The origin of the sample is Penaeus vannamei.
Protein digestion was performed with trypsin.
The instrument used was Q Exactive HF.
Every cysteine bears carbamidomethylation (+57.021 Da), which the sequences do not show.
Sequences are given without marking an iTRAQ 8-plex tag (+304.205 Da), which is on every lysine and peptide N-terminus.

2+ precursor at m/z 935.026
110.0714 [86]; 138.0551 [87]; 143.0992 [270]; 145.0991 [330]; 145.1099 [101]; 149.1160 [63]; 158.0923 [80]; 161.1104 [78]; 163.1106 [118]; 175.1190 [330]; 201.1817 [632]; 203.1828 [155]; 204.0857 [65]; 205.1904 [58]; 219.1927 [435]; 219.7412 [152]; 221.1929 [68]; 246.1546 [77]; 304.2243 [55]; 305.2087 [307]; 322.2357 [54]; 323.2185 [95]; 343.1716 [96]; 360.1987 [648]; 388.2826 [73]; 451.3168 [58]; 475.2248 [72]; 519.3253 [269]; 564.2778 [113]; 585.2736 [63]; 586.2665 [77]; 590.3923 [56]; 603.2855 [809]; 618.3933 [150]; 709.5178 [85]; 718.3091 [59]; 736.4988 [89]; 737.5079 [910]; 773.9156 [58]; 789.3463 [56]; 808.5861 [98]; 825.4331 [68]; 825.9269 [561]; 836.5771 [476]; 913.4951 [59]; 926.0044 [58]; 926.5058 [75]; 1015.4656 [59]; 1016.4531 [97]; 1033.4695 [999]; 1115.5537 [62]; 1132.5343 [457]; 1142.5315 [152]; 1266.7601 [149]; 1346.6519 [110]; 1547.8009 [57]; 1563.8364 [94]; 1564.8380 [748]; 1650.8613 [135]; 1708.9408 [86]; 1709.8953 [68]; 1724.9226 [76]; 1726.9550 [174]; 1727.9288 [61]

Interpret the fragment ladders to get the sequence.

The precursor's neutral mass is 1868.037 Da, given m/z 935.026 and charge 2+.

y ions, from the C-terminus, starting at water plus a proton (19.018):
y1 175.1190: +156.1012 = R
y2 246.1546: +71.0356 = A
y3 360.1987: +114.0441 = N
y4 475.2248: +115.0261 = D
y5 603.2855: +128.0607 = Q
y6 718.3091: +115.0236 = D
y7 789.3463: +71.0372 = A
y9 1033.4695: +244.1232 = a gap that fits F + P, or L/I + M (order open)
y10 1132.5343: +99.0648 = V
Step from the final y ion to the whole peptide (MH+): 736.51 = K(+304.21) with the terminal +304.21

For the b series, read from the N-terminus and start from a proton (1.007):
b1 737.5079: +736.5006 = K(+304.21) with the terminal +304.21
b2 836.5771: +99.0692 = V
b 1266.7601: +430.1830 = an unresolved gap

What the steps support is KV<244.1232>ADQDNAR; they leave the rest open.

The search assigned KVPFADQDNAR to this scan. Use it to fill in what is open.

Gap 244.1232 -> PF (244.121)
The peptide's calculated mass is 1868.037 Da.

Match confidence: 99%
Peaks accounted for: [(175.12, "y1"), (246.15, "y2"), (360.20, "y3"), (475.22, "y4"), (603.29, "y5"), (718.31, "y6"), (789.35, "y7"), (1033.47, "y9"), (1132.53, "y10"), (737.51, "b1"), (836.58, "b2"), (1266.76, "b6"), (158.09, "y1-NH3"), (343.17, "y3-NH3"), (585.27, "y5-H2O"), (1015.47, "y9-H2O"), (1016.45, "y9-NH3"), (709.52, "a1"), (808.59, "a2"), (926.00, "p-H2O^2"), (926.51, "p-NH3^2")]